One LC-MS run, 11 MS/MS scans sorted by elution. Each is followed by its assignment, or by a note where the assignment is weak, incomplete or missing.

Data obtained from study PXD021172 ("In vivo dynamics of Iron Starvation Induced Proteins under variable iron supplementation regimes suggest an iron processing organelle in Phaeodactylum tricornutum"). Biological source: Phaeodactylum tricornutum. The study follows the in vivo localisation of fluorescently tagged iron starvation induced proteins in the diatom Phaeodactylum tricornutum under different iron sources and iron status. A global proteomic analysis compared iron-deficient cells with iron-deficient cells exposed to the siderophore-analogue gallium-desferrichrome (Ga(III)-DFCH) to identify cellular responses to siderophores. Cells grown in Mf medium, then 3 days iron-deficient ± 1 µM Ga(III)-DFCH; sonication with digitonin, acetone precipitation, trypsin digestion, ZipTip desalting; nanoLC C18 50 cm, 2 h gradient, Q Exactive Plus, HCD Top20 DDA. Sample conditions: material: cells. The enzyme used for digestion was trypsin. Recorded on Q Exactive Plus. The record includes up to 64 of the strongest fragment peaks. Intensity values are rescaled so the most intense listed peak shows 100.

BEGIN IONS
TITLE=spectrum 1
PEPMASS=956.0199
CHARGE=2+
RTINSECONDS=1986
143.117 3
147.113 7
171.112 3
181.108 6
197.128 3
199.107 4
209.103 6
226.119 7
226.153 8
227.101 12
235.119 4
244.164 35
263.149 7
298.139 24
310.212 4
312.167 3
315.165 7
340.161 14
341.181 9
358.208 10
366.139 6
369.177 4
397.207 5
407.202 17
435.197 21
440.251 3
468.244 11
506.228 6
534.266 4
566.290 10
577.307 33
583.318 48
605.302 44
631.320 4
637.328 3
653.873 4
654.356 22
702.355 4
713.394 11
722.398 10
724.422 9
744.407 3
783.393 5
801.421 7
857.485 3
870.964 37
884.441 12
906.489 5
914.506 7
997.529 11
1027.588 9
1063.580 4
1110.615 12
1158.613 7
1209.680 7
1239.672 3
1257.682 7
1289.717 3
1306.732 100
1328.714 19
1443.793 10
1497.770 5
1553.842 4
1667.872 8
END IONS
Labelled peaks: a2 = 143.12 | y1 = 147.11 | b2 = 171.11 | internal AH-28 = 181.11 | internal PV = 197.13 | internal PE-28 = 199.11 | internal AH = 209.10 | internal PQ = 226.12 | y2-18 = 226.15 | internal PE = 227.10 | internal HP = 235.12 | y2 = 244.16 | internal APE = 298.14 | internal PVL = 310.21 | internal PQN = 340.16 | y3-17 = 341.18 | y3 = 358.21 | internal APEA = 369.18 | b4 = 397.21 | internal PEAH = 435.20 | a5 = 440.25 | b5 = 468.24 | y5-17 = 566.29 | a6 = 577.31 | y5 = 583.32 | b6 = 605.30 | internal PEAHPV = 631.32 | y6-17 = 637.33 | y12^2+ = 653.87 | y6 = 654.36 | b7 = 702.36 | b14^2+ = 713.39 | y13^2+ = 722.40 | y7 = 783.39 | b8 = 801.42 | y16^2+ = 870.96 | y8 = 884.44 | y17^2+ = 906.49 | b9 = 914.51 | y9 = 997.53 | b10 = 1027.59 | y10 = 1110.62 | y11 = 1209.68 | b12-18 = 1239.67 | b12 = 1257.68 | y12-17 = 1289.72 | y12 = 1306.73 | b13 = 1328.71 | y13 = 1443.79 | b16 = 1667.87
Possible sequences:
1. VAPEAHPVLLTEAPQNPK: very high, 99%
Precursor error: -0.5 ppm | Measured neutral mass: 1910.025 Da | Residues the ladder does not order: P3-E4

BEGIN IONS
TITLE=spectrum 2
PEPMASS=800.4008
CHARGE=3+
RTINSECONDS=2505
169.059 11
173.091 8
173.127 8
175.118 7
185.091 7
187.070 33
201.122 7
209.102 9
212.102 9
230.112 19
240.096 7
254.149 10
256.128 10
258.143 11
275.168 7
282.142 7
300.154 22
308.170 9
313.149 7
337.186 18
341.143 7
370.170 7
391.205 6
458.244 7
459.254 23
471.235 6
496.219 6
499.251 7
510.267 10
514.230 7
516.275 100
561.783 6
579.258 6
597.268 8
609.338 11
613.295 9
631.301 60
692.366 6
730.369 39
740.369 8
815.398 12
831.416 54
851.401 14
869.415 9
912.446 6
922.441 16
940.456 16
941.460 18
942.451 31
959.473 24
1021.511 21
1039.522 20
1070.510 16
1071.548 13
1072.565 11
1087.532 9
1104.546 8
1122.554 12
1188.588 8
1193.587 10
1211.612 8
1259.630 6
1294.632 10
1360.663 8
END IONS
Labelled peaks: b2-18 = 169.06 | y3-17^2+ = 173.09 | internal TV-28 = 173.13 | internal PS = 185.09 | b2 = 187.07 | internal TV = 201.12 | internal HA = 209.10 | internal TQ-18 = 212.10 | internal TQ = 230.11 | y2-17 = 258.14 | y2 = 275.17 | b3-18 = 282.14 | b3 = 300.15 | internal VHA = 308.17 | internal PSQ = 313.15 | internal GPSQ = 370.17 | y4 = 459.25 | y9-18^2+ = 471.24 | y5-17 = 499.25 | b5-18 = 514.23 | y5 = 516.28 | b11-18^2+ = 561.78 | y6-18 = 613.30 | y6 = 631.30 | y7 = 730.37 | y8 = 831.42 | b8-18 = 851.40 | b8 = 869.42 | b9-18 = 922.44 | b9 = 940.46 | y9-18 = 941.46 | b18^2+ = 942.45 | y9 = 959.47 | b10-18 = 1021.51 | b10 = 1039.52 | y10-17 = 1070.51 | y10 = 1087.53 | b11-18 = 1122.55 | y11 = 1188.59 | b12-18 = 1193.59 | b12 = 1211.61 | b13-18 = 1294.63 | y13 = 1360.66
Possible sequences:
1. EGLMTTVHAVTATQQTVDGPSQK: very high, 99%
Precursor error: +0.3 ppm | Measured neutral mass: 2398.181 Da | Residues the ladder does not order: E1-G2, M4-H8, T11-A12, P20-S21, Q22-K23

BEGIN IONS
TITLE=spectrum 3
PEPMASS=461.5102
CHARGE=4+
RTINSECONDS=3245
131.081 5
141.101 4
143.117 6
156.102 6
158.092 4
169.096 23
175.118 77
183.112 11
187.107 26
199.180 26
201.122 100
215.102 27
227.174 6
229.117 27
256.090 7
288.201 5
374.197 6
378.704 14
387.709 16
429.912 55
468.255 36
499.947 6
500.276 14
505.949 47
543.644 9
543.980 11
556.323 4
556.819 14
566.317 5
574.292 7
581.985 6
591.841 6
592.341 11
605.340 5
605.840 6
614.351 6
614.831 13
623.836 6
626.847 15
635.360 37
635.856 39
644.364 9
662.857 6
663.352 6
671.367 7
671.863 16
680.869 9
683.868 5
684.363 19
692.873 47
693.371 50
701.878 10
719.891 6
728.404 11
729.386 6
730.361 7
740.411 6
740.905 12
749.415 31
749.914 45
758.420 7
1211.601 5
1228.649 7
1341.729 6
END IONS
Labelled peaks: y1-17 = 158.09 | y1 = 175.12 | a2 = 187.11 | internal IL-28 = 199.18 | internal DI-28 = 201.12 | b2 = 215.10 | internal IL = 227.17 | internal DI = 229.12 | y6^2+ = 374.20 | y11^3+ = 429.91 | y12^3+ = 468.26 | y8-17^2+ = 500.28 | y13^3+ = 505.95 | y14^3+ = 543.64 | y14^3+ M+1 = 543.98 | y9-18^2+ = 556.32 | y9-17^2+ = 556.82 | y15^3+ = 581.99 | y10-18^2+ = 591.84 | y10-17^2+ = 592.34 | y11-18^2+ = 635.36 | y11-17^2+ = 635.86 | y11^2+ = 644.36 | y12-18^2+ = 692.87 | y12-17^2+ = 693.37 | y12^2+ = 701.88 | y6-17 = 730.36 | y13-18^2+ = 749.42 | y13-17^2+ = 749.91 | y13^2+ = 758.42
Possible sequences:
1. VDILDSALLRPGRFDR: high, 90%
Precursor error: +0.3 ppm | Measured neutral mass: 1842.012 Da | Residues the ladder does not order: S6-R10, P11-D15

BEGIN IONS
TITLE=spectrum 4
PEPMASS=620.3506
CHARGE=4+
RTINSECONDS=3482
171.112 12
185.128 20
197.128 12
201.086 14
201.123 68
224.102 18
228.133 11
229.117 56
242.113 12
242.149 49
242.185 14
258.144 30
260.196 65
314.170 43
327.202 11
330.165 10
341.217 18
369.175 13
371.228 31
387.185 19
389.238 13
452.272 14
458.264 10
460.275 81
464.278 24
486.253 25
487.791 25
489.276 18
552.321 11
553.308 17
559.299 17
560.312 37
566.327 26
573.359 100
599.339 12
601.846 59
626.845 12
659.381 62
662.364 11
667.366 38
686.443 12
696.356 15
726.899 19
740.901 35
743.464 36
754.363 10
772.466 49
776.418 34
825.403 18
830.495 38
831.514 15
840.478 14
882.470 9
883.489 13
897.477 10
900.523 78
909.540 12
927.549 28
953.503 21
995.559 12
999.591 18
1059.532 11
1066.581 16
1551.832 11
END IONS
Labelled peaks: internal GI = 171.11 | internal IA = 185.13 | internal AE = 201.09 | a2 = 201.12 | internal PSG-18 = 224.10 | b2 = 229.12 | internal PSG = 242.11 | y2-18 = 242.19 | internal TGV = 258.14 | y2 = 260.20 | internal IAE = 314.17 | b3 = 330.17 | b4-18 = 369.18 | y3-18 = 371.23 | b4 = 387.19 | y3 = 389.24 | y4 = 460.28 | y9^2+ = 464.28 | b5 = 486.25 | b11^2+ = 566.33 | y5 = 573.36 | b6 = 599.34 | b12^2+ = 601.85 | b13^2+ = 667.37 | y6 = 686.44 | b14^2+ = 740.90 | y7 = 743.46 | b15^2+ = 776.42 | y8 = 830.50 | y9-18 = 909.54 | y9 = 927.55 | b15 = 1551.83
Possible sequences:
1. VETGVIKPGIHAMFAPSGIIAEIK: very high, 99%
Precursor error: +0.7 ppm | Measured neutral mass: 2477.373 Da | Residues the ladder does not order: V1-E2, K7-H11, I23-K24

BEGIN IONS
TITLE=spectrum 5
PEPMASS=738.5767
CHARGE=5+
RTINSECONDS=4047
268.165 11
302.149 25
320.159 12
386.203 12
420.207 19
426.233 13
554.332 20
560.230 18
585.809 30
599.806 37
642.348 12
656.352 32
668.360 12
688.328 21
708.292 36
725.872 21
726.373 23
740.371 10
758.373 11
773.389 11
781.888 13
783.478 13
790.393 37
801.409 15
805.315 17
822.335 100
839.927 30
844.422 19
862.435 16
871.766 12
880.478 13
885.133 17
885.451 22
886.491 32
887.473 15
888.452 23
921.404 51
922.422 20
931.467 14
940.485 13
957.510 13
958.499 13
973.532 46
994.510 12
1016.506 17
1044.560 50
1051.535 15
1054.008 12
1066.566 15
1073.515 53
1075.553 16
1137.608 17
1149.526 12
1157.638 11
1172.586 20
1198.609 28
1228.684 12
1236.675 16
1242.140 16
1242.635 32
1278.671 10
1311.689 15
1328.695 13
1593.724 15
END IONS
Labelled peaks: internal PGL = 268.17 | y4 = 420.21 | internal PGLSA = 426.23 | internal PEFAD = 560.23 | y6 = 708.29 | y7-17 = 805.32 | y7 = 822.34 | y8 = 921.40 | b30^3+ = 994.51 | y19-18^2+ = 1016.51 | y20^2+ = 1054.01 | y10 = 1149.53 | y14 = 1593.72
Possible sequences:
1. TAPGLSAKPDIDGFLVGGASLKPEFADIVNC(+57.02)QGDTK: low, 60%
Measured neutral mass: 3687.847 Da

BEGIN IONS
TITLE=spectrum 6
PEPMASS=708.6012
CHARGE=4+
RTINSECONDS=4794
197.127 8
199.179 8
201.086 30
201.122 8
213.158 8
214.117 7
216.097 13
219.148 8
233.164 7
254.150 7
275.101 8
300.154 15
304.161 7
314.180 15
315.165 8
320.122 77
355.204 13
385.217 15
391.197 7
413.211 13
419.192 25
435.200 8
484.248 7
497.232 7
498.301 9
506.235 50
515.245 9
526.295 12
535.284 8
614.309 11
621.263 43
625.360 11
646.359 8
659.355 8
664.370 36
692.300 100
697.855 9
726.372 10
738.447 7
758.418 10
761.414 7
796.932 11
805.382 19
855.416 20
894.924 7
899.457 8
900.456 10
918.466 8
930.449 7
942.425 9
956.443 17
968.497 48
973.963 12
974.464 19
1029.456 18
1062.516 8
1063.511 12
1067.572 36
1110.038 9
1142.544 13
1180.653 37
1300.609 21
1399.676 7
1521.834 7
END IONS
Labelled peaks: b2 = 201.09 | b3 = 300.15 | y2 = 304.16 | internal VSQ = 315.17 | y3 = 435.20 | b5-18 = 497.23 | y4 = 506.24 | b5 = 515.25 | b6 = 614.31 | y5 = 621.26 | y6 = 692.30 | y7 = 805.38 | y16^2+ = 894.92 | y8-18 = 900.46 | y8 = 918.47 | y17^2+ = 930.45 | y18^2+ = 973.96 | y18^2+ M+1 = 974.46
Possible sequences:
1. AEVSQVGTISANADREIGDLIADAMER: very high, 99%
Precursor error: -0.4 ppm | Measured neutral mass: 2830.376 Da | Residues the ladder does not order: A1-E2, S4-Q5, G7-I9, N12-D19, E26-R27

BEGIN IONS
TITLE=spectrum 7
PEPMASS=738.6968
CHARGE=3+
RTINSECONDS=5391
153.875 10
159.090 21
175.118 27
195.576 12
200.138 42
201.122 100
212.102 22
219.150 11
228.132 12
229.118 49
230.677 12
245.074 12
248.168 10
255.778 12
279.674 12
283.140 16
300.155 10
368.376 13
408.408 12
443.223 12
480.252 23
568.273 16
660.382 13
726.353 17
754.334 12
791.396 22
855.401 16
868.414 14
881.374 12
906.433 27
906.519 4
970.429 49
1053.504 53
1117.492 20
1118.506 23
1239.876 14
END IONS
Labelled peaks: y1 = 175.12 | a2 = 201.12 | b2 = 229.12 | internal DE = 245.07 | b3 = 300.16 | y4 = 480.25 | y6 = 726.35 | b8-18 = 754.33 | y7-64 = 791.40 | y7 = 855.40 | y8-64 = 906.43 | y8 = 970.43 | y9 = 1117.49
Possible sequences:
1. DLATENGALLVFDEVM(+15.99)TGFR: high, 90%
Precursor error: +0.5 ppm | Measured neutral mass: 2213.069 Da | Residues the ladder does not order: D1-L2, T4-V11, V15-M16, T17-F19

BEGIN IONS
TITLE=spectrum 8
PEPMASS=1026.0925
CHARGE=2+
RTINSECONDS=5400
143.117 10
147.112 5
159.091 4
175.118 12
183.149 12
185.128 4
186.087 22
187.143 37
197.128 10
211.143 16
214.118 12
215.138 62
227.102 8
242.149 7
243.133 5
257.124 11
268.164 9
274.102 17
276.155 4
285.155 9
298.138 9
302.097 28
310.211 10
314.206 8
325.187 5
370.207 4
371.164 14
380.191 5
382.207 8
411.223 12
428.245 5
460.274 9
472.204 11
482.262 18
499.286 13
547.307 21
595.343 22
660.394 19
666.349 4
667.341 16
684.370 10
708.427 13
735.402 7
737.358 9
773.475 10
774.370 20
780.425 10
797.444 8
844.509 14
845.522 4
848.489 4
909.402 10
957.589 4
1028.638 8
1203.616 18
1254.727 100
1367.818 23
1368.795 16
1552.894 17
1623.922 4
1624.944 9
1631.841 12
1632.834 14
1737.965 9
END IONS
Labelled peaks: y1 = 147.11 | internal LP-28 = 183.15 | internal AL = 185.13 | internal NA = 186.09 | a2 = 187.14 | b2-18 = 197.13 | internal LP = 211.14 | internal VN = 214.12 | b2 = 215.14 | internal PE = 227.10 | internal QL = 242.15 | internal LE = 243.13 | internal AGQ = 257.12 | y2 = 276.16 | internal VNA = 285.16 | internal PEA = 298.14 | b3 = 314.21 | internal AGQL = 370.21 | internal NAGQ = 371.16 | b4-17 = 411.22 | b4 = 428.25 | y4 = 460.27 | b5-17 = 482.26 | b5 = 499.29 | y5 = 547.31 | internal PEALAL = 595.34 | y6 = 660.39 | b7-18 = 666.35 | b7-17 = 667.34 | b7 = 684.37 | y7 = 773.48 | b8-17 = 780.43 | b8 = 797.44 | y8 = 844.51 | y9 = 957.59 | y10 = 1028.64 | y12 = 1254.73 | y13 = 1367.82 | y15 = 1552.89 | y16 = 1623.92 | y17 = 1737.97
Possible sequences:
1. TLVNAGQLPEALALLSALEK: very high, 99%
Precursor error: +1.5 ppm | Measured neutral mass: 2050.170 Da | Residues the ladder does not order: T1-L2, G6-Q7, P9-E10, A17-L18

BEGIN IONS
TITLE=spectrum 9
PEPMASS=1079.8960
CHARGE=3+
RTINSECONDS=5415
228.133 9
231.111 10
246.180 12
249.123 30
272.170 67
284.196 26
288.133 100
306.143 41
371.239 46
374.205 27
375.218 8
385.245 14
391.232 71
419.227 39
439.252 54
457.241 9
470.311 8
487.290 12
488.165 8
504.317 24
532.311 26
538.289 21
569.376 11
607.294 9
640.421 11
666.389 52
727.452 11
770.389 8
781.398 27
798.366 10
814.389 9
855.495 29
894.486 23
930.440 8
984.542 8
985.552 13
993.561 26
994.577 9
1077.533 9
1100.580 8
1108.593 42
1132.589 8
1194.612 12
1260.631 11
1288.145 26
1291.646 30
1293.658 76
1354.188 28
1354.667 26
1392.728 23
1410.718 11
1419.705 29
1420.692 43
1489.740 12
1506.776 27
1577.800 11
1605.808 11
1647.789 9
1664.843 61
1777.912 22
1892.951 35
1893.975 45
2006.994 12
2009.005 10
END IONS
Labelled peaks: b2-18 = 231.11 | y2 = 246.18 | b2 = 249.12 | internal GLL = 284.20 | b3-18 = 288.13 | b3 = 306.14 | y3 = 375.22 | internal TGLL = 385.25 | a4 = 391.23 | b4 = 419.23 | internal PLLD = 439.25 | a5 = 504.32 | b5 = 532.31 | y4 = 538.29 | y5 = 666.39 | y6 = 781.40 | y7 = 894.49 | y8 = 993.56 | y9 = 1108.59 | y24^2+ = 1288.15 | y11 = 1293.66 | y12 = 1392.73 | y13-17 = 1489.74 | y13 = 1506.78 | y14 = 1577.80 | y15 = 1664.84 | y16 = 1777.91 | y17 = 1892.95
Possible sequences:
1. FTGLLMGMGNPLLDISANVGQDVLDKYEVK: high, 90%
Precursor error: +6.2 ppm | Measured neutral mass: 3236.666 Da | Residues the ladder does not order: F1-T2, G7-L13, G20-Q21, V29-K30

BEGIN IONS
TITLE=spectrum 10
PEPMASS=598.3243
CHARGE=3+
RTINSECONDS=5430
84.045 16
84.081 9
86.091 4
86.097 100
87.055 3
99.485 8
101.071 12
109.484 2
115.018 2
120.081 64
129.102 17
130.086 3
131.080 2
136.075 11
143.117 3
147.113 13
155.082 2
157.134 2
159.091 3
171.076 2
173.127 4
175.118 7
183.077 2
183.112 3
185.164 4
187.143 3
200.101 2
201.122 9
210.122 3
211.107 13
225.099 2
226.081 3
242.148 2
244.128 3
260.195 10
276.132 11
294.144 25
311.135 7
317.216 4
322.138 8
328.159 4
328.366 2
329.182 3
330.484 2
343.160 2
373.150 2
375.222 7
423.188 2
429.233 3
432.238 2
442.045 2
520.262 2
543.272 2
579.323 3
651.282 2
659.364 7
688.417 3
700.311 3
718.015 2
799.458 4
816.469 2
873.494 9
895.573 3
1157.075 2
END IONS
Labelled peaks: immonium Q-17 = 84.05 | immonium K-17 = 84.08 | immonium L/I = 86.10 | immonium N = 87.06 | a1 = 101.07 | immonium F = 120.08 | y1-18 = 129.10 | y1-17 = 130.09 | y1 = 147.11 | internal SL-28 = 173.13 | b2-17 = 183.08 | internal SL-18 = 183.11 | b2 = 200.10 | internal SL = 201.12 | internal LQ = 242.15 | y2 = 260.20 | internal QF = 276.13 | b3-17 = 311.14 | b3 = 328.16 | internal LQS = 329.18 | y3 = 375.22 | internal SLLD = 429.23 | y6 = 688.42 | b6-17 = 700.31 | y7-17 = 799.46 | y7 = 816.47
Possible sequences:
1. QAQFQNFLQSLLDLK: very high, 99%
Precursor error: -0.5 ppm | Measured neutral mass: 1791.951 Da | Residues the ladder does not order: Q1-A2, F4-L8, S10-L12

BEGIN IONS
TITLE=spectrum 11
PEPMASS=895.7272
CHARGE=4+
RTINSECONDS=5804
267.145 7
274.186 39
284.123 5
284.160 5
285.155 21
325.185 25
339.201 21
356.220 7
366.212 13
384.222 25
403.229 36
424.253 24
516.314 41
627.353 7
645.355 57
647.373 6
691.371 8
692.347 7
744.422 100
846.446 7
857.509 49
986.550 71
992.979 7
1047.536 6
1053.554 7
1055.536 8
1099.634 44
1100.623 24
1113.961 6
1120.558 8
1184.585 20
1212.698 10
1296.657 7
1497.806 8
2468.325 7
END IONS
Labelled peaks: b3-18 = 267.15 | y2 = 274.19 | b3 = 285.16 | internal PNI = 325.19 | internal ELL = 356.22 | b4-18 = 366.21 | b4 = 384.22 | y3 = 403.23 | internal VPNI = 424.25 | y4 = 516.31 | y5 = 645.36 | b7-17 = 691.37 | y6 = 744.42 | y7 = 857.51 | y8 = 986.55 | b19^2+ = 1055.54 | y9 = 1099.63 | b21^2+ = 1184.59
Possible sequences:
1. QVGVPNIVVFLNKEDQVDDEELLELVELEVR: high, 90%
Precursor error: +2.2 ppm | Measured neutral mass: 3578.880 Da | Residues the ladder does not order: Q1-G3, P5-D19, V30-R31